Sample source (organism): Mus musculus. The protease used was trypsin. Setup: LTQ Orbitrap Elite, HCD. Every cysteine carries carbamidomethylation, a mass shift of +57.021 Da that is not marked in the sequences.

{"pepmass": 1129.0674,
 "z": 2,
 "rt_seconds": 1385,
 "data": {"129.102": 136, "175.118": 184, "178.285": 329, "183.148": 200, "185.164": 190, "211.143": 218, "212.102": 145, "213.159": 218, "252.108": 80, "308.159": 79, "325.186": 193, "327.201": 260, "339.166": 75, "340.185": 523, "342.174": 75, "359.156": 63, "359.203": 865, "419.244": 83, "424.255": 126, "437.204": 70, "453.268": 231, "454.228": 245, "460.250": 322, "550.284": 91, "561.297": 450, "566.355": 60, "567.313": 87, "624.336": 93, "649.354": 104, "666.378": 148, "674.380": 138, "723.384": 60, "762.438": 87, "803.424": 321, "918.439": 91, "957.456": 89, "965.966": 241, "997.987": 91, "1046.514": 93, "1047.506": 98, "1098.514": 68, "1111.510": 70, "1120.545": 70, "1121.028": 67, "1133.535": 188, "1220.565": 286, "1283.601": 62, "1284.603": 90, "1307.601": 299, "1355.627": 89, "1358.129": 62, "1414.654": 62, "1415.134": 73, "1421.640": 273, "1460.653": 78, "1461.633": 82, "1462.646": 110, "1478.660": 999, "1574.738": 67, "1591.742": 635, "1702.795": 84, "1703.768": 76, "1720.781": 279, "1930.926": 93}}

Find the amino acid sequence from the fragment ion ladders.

The precursor at m/z 1129.0674, charge 2+, has a neutral mass of 2256.120 Da.

From a start of water plus a proton (19.018), the y ions read from the C-terminal end:
y1 175.118: +156.100 = R
y3 359.203: +184.085 = a gap that could be P + S
y4 460.250: +101.047 = T
y5 561.297: +101.047 = T
y6 674.380: +113.083 = L/I
y7 803.424: +129.044 = E
y8 918.439: +115.015 = D
y9 1046.514: +128.075 = Q
y10 1133.535: +87.021 = S
y11 1220.565: +87.030 = S
y12 1307.601: +87.036 = S
y13 1421.640: +114.039 = N
y14 1478.660: +57.020 = G
y15 1591.742: +113.082 = L/I
y16 1720.781: +129.039 = E
y18 1930.926: +210.145 = a gap that could be L/I + P
Mass difference, last y ion to MH+: 326.20 = a gap, left open

Series: b; read from: N-terminus; start: a proton (1.007):
b2 213.159: +212.152 = a gap that could be L/I + V
b3 327.201: +114.042 = N
b4 424.255: +97.054 = P
b6 666.378: +242.123 = a gap that could be E + L/I, or K + N

Given the precursor mass, the b ion at 424.255 and the y ion at 1720.781 break bonds that are 113.10 apart: L/I

Result: {212.152}NPLELGNSSSQDELTT{184.085}R, incomplete where a mass is shown. I and L are not distinguished.

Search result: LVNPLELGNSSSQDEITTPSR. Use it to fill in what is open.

Gap 212.152 -> LV (212.152)
Gap 184.085 -> PS (184.085)
Its calculated mass is 2256.123 Da, and the precursor gives 2256.120.

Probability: 0.99
Annotated peaks:
ion	m/z
y1	175.118
y3	359.203
y4	460.250
y5	561.297
y6	674.380
y7	803.424
y8	918.439
y9	1046.514
y10	1133.535
y11	1220.565
y12	1307.601
y13	1421.640
y14	1478.660
y15	1591.742
y16	1720.781
y18	1930.926
y18++	965.966
b2	213.159
b3	327.201
b4	424.255
b6	666.378
y3-NH3	342.174
y14-H2O	1460.653
y14-NH3	1461.633
y15-NH3	1574.738
y16-H2O	1702.795
y16-NH3	1703.768
y18-NH3++	957.456
b6-NH3	649.354
b7-NH3	762.438
a2	185.164
precursor-NH3++	1120.545
internal-PL-CO	183.148
internal-PL	211.143
internal-NP	212.102
internal-NPL	325.186
internal-PLE	340.185
internal-PLEL	453.268
internal-NPLE	454.228
internal-PLELGN	624.336
y14-NH3 iso1	1462.646